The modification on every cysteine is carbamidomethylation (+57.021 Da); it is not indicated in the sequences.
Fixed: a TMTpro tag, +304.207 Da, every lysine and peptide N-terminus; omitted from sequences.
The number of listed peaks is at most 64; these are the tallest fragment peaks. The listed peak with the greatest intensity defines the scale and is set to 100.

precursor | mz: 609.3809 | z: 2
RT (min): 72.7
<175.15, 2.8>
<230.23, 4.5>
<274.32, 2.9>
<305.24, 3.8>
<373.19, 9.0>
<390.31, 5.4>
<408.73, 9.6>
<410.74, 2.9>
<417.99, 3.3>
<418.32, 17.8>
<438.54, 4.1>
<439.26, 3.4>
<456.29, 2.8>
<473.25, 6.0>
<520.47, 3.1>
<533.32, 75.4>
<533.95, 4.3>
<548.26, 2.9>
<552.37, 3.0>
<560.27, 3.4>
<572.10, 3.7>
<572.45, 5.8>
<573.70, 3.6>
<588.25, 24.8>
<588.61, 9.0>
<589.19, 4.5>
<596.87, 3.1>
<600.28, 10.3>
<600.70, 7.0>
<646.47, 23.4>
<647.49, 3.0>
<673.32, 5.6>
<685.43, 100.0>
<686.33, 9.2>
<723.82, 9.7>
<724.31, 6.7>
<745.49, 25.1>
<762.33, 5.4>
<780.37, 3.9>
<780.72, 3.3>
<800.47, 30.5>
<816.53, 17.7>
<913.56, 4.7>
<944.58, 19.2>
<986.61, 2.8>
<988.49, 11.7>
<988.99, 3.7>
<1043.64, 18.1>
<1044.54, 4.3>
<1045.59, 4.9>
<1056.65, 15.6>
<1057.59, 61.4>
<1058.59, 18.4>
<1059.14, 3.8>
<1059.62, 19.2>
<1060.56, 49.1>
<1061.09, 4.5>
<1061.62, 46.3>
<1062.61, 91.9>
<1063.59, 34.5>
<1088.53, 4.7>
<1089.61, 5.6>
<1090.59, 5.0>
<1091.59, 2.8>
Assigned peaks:
y1+ 175.15
y2+ 274.32
y4+ 473.25
y5+ 572.45
y6+ 685.43
y7+ 800.47
b1+ 418.32
b2+ 533.32
b3+ 646.47
b4+ 745.49
b5+ 816.53
b6+ 944.58
b7+ 1043.64
y4-NH3+ 456.29
a1+ 390.31
precursor-H2O++ 600.28
b3+ iso1 647.49
y6+ iso1 686.33
b7+ iso1 1044.54
Call: LDIVAQVR
ID confidence: secure
Also possible: none close
Mods: only the fixed ones
Molecular formula: C48[13C]7H97N13[15N]2O15
Theoretical neutral mass: 1216.7464 Da
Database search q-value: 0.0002
Source protein: Putative secreted protein (KY5_2480, A0A291Q7H2)
Location: 398-405
Species: Streptomyces formicae
Order not shown by the fragments: none

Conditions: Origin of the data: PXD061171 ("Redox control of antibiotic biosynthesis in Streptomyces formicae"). The sample is from Streptomyces formicae. Recorded for this sample: material: whole-cell biomass; medium: SFM agar; time: 5 days growth. Proteins were proteolysed with trypsin. Acquisition details: instrument Orbitrap Eclipse, fragmentation CID. Fragment masses are of low resolution, good to about 0.5 m/z.